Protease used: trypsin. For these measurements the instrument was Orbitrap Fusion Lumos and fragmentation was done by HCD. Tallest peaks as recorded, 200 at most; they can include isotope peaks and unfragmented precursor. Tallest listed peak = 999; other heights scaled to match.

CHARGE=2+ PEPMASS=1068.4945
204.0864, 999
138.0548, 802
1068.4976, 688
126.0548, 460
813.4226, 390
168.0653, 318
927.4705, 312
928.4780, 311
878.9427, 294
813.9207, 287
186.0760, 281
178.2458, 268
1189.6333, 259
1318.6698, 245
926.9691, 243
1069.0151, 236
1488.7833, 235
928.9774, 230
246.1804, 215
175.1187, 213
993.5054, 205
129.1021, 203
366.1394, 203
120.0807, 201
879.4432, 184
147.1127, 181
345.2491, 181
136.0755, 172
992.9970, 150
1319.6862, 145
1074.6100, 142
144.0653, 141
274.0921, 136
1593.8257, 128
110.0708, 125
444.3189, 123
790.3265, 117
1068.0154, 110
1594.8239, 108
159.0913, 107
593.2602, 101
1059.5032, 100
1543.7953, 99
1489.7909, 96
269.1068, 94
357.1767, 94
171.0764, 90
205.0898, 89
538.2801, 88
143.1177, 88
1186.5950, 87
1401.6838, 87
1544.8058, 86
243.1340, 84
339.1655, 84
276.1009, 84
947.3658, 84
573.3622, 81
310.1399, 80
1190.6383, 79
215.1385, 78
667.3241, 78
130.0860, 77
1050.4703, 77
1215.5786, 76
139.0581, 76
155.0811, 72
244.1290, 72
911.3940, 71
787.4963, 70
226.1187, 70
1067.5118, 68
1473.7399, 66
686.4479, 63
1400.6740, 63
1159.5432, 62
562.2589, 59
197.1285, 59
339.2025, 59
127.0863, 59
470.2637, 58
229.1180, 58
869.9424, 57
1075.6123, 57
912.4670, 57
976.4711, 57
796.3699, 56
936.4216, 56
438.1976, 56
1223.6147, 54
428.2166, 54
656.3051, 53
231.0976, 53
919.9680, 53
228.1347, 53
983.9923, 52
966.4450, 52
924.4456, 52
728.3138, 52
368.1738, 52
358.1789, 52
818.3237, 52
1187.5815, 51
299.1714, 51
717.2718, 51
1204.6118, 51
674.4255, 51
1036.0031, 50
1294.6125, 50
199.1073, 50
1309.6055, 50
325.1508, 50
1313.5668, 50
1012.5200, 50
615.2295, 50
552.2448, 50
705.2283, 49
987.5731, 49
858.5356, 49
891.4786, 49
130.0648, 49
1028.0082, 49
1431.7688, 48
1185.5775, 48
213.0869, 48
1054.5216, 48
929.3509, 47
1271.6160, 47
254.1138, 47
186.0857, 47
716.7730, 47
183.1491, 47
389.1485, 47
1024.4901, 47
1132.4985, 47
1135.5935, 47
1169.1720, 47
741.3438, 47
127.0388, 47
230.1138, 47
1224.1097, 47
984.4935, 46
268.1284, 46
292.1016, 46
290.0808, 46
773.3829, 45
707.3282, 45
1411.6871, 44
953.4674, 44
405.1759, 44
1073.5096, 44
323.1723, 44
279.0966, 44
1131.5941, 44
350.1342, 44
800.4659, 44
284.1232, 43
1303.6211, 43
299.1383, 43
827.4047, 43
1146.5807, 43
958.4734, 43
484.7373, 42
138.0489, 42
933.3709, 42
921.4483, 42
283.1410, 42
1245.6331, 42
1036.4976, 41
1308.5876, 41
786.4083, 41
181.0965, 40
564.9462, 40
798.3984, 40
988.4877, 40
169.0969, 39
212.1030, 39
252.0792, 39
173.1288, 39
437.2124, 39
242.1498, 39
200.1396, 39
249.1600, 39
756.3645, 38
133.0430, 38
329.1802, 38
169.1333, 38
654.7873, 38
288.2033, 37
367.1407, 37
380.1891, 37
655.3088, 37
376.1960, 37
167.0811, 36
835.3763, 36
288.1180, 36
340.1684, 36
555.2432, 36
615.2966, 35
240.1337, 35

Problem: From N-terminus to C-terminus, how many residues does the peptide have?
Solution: 19 residues long.

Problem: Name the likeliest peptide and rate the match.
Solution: C(+47.98)EVMHGIEDSEATLEVVVK - fairly confident

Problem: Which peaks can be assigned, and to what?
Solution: 110.0708 [immonium H] | 129.1021 [y1-H2O] | 130.0860 [y1-NH3] | 147.1127 [y1] | 246.1804 [y2] | 288.1180 [internal SEA] | 345.2491 [y3] | 368.1738 [internal VMH] | 437.2124 [internal HGIE] | 444.3189 [y4] | 573.3622 [y5] | 686.4479 [y6] | 705.2283 [b6] | 716.7730 [b13-H2O++] | 717.2718 [b13-H2O++ iso1] | 787.4963 [y7] | 790.3265 [a7] | 813.4226 [y15++] | 813.9207 [y15++ iso1] | 818.3237 [b7] | 858.5356 [y8] | 869.9424 [y16-H2O++] | 878.9427 [y16++] | 879.4432 [y16++ iso1] | 919.9680 [y17-NH3++] | 929.3509 [b8-H2O] | 947.3658 [b8] | 983.9923 [y18-H2O++] | 984.4935 [y18-H2O++ iso1] | 987.5731 [y9] | 992.9970 [y18++] | 993.5054 [y18++ iso1] | 1059.5032 [precursor-H2O++] | 1068.4976 [precursor++] | 1074.6100 [y10] | 1075.6123 [y10 iso1] | 1189.6333 [y11] | 1190.6383 [y11 iso1] | 1318.6698 [y12] | 1431.7688 [y13] | 1488.7833 [y14] | 1489.7909 [y14 iso1]

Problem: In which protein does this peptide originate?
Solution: Aggrecan core protein (ACAN, P16112), residues 133 to 151.

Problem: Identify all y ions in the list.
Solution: y1, y2, y3, y4, y5, y6, y7, y8, y9, y10, y11, y12, y13, y14, y15, y16 and y18.

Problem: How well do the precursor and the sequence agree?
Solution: Calculation gives m/z 1068.4954, hence an error of -0.8 ppm.

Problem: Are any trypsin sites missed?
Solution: Count: 0.